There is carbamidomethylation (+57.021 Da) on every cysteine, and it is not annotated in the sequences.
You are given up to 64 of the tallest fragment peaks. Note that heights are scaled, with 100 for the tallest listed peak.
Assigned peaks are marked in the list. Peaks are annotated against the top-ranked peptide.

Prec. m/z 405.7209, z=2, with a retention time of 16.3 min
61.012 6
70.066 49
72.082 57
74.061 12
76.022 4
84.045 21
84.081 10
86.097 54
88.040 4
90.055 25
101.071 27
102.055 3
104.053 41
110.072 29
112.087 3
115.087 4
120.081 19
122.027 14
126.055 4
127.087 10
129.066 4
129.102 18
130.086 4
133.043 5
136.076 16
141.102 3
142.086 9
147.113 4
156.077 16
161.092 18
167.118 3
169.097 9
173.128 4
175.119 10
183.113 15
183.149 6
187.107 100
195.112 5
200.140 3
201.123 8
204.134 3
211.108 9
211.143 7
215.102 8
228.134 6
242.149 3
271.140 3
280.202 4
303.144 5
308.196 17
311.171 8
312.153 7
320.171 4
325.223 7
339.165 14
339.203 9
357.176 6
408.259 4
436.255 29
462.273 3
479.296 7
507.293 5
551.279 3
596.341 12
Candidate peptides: none found
Neutral mass: 809.427 Da

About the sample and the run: Sample source (organism): Homo sapiens. The proteins underwent trypsin digestion. Instrument and fragmentation method: Q Exactive, HCD.